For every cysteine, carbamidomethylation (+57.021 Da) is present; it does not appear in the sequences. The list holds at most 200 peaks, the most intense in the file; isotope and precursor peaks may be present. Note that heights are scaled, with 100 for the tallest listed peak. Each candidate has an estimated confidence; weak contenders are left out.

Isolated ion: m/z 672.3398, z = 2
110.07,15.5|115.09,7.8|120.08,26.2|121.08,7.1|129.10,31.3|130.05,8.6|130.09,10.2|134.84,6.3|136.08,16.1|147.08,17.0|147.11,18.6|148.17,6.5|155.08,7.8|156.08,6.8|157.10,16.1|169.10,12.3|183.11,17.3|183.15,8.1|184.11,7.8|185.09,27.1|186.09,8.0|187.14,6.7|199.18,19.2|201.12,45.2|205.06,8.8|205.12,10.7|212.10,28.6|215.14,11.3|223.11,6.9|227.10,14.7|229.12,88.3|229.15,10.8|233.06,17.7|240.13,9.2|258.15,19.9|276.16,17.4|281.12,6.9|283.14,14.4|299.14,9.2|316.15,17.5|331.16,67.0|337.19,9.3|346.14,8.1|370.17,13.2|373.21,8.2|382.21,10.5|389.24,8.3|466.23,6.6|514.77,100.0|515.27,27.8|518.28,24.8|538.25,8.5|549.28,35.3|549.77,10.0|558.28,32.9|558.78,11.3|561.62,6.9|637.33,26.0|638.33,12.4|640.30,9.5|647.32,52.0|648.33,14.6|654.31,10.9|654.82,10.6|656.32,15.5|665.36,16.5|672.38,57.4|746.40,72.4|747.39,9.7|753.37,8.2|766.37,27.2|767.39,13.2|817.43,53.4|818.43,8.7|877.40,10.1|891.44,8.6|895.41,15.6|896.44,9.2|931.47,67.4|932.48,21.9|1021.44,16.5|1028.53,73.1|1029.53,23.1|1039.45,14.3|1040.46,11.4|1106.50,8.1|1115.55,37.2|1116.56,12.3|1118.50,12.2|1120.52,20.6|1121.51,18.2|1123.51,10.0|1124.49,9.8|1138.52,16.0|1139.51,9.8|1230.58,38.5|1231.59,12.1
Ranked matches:
1) LDSPNAVEEIEK (0.99)
Modified residues: none; Calculated monoisotopic mass: 1342.6616 Da; Precursor mass error: +2.5 ppm; Share of listed intensity explained: 58%; Peptide ends: one end was not made by the enzyme
Annotated peaks:
| m/z | ion |
|---|---|
| 129.10 | y1-H2O |
| 130.09 | y1-NH3 |
| 147.11 | y1 |
| 157.10 | int. SP-CO |
| 184.11 | int. PN-CO |
| 185.09 | int. SP |
| 186.09 | int. NA |
| 201.12 | a2 |
| 212.10 | int. PN |
| 229.12 | b2 |
| 258.15 | y2-H2O |
| 276.16 | y2 |
| 281.12 | int. SPN-H2O |
| 283.14 | int. PNA |
| 299.14 | int. SPN |
| 316.15 | b3 |
| 370.17 | int. SPNA |
| 382.21 | int. PNAV |
| 389.24 | y3 |
| 514.77 | y9++ |
| 515.27 | y9++ M+1 |
| 518.28 | y4 |
| 549.28 | y10-H2O++ |
| 549.77 | y10-NH3++ |
| 558.28 | y10++ |
| 558.78 | y10++ M+1 |
| 640.30 | int. PNAVEE |
| 647.32 | y5 |
| 648.33 | y5 M+1 |
| 746.40 | y6 |
| 817.43 | y7 |
| 818.43 | y7 M+1 |
| 931.47 | y8 |
| 932.48 | y8 M+1 |
| 1028.53 | y9 |
| 1029.53 | y9 M+1 |
| 1115.55 | y10 |
| 1230.58 | y11 |
| 1231.59 | y11 M+1 |

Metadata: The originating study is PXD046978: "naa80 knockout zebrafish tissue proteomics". Organism: Danio rerio. Zebrafish carrying CRISPR knockout alleles of naa80, the actin N-terminal acetyltransferase, were used to test whether Naa80 acetylates actins in vivo. Skeletal muscle, heart and gut from wild-type, heterozygous and homozygous (two allele) adult fish were analysed by shotgun proteomics to read actin N-terminal acetylation status. Experimental condition: material: gut; genotype: wild type. Peptides were generated by digestion with trypsin. Instrument: Orbitrap Exploris 480, HCD.